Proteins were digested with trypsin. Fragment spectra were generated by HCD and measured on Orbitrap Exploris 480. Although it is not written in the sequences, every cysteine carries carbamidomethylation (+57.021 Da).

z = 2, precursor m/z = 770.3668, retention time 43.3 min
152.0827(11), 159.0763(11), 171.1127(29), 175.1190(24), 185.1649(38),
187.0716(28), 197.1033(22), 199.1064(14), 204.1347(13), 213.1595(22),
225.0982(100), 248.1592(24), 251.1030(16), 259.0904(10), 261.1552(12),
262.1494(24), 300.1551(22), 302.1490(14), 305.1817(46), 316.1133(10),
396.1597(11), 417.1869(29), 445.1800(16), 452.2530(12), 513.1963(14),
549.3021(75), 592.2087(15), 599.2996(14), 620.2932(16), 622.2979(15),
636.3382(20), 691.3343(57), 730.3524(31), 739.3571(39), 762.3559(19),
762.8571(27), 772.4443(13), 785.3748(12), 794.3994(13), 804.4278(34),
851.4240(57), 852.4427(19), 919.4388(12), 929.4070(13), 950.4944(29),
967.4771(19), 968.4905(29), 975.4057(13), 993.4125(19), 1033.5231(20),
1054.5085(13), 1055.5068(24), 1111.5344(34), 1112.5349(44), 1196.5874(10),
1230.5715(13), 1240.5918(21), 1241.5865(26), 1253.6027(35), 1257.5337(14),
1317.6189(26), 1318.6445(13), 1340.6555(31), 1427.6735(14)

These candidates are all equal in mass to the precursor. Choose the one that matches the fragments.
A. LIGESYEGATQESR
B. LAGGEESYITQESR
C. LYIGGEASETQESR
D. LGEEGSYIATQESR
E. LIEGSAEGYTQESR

Best fit: D

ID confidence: high
Ions assigned: 171.1127 = b2 | 175.1190 = y1 | 262.1494 = y2 | 300.1551 = b3 | 620.2932 = y5 | 691.3343 = y6 | 804.4278 = y7 | 967.4771 = y8 | 1054.5085 = y9 | 1111.5344 = y10 | 1112.5349 = y10 13C | 1240.5918 = y11 | 1241.5865 = y11 13C